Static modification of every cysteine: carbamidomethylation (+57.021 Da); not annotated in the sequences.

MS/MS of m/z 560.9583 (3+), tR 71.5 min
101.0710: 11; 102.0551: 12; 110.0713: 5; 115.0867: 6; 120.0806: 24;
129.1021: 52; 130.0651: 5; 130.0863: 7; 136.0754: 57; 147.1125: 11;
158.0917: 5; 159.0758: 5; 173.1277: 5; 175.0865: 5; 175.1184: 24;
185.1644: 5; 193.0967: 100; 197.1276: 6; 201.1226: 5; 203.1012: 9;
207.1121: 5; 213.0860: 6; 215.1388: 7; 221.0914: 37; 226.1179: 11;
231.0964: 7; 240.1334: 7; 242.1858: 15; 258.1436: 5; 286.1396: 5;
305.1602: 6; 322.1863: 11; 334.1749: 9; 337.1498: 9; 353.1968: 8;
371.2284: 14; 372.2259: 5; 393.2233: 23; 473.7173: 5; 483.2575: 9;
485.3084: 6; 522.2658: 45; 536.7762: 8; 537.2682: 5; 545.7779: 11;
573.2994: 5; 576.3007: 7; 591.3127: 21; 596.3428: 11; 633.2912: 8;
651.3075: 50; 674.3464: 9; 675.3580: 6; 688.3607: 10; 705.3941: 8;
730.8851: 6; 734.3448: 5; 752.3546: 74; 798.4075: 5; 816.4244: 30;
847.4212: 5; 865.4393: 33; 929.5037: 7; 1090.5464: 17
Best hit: GYLKEPQLTEEAFR (near certain)
Elemental formula: C76H117N19O24
Bonds covered: 11 of 13
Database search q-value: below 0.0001
Measured neutral mass: 1679.853 Da
Order not shown by the fragments: G1-Y2, K4-E5
Ion assignments: immonium Q 101.07; immonium E 102.06; immonium F 120.08; immonium Y 136.08; y1-17 158.09; y1 175.12; a2 193.10; internal-LT-18 197.13; internal-TE-28 203.10; internal-TE-18 213.09; internal-LT 215.14; b2 221.09; internal-PQ 226.12; internal-TE 231.10; internal-KE-18 240.13; internal-LK 242.19; internal-KE 258.14; y2-17 305.16; y2 322.19; b3 334.17; internal-LKE 371.23; y3 393.22; internal-KEPQ 483.26; y4 522.27; y9-18^2 536.78; y9-17^2 537.27; y9^2 545.78; b5-18 573.30; b5 591.31; y5-18 633.29; y5 651.31; y11^2 674.35; b6 688.36; y12^2 730.89; y6-18 734.34; y6 752.35; b7-18 798.41; b7 816.42; y7-18 847.42; y7 865.44; b8 929.50; y9 1090.55

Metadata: Sample organism: Marchantia polymorpha. The sample: run type: fraction series; material: thallus with rhizoids; pooled conditions: Tak-1, Tak-2, Mpfer-1, Mpmri-1; extract: strong cation exchange fractionation; fraction: SCX fraction 8. Digestion of the proteins employed trypsin. Instrument: Q Exactive Plus (fragmentation by HCD).